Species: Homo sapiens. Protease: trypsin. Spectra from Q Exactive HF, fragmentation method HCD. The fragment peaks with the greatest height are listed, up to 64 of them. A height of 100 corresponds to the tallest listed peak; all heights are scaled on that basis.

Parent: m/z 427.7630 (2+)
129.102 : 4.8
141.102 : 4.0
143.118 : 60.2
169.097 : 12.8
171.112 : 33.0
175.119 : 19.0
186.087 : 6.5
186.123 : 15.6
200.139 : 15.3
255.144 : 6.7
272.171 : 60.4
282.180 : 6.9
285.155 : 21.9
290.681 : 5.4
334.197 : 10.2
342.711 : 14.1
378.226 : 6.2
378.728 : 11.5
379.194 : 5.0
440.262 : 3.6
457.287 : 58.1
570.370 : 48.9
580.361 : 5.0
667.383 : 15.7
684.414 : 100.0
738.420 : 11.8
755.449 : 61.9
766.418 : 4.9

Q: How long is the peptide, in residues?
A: Residue count: 7.

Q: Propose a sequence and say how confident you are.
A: VANLK[Carbamidomethyl]PR [probable, 90%]

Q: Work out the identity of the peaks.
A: y1 (175.119); y2 (272.171); y3 (457.287); y4 (570.370); y5 (684.414); y5^2+ (342.711); y6 (755.449); y6^2+ (378.226); b2 (171.112); b3 (285.155); y2-NH3 (255.144); y3-NH3 (440.262); y5-NH3 (667.383); y5-NH3^2+ (334.197); y6-NH3 (738.420); a2 (143.118); internal AN (186.087)

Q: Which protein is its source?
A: Angiotensin-converting enzyme 2 (ACE2, Q9BYF1), residues 672 to 678.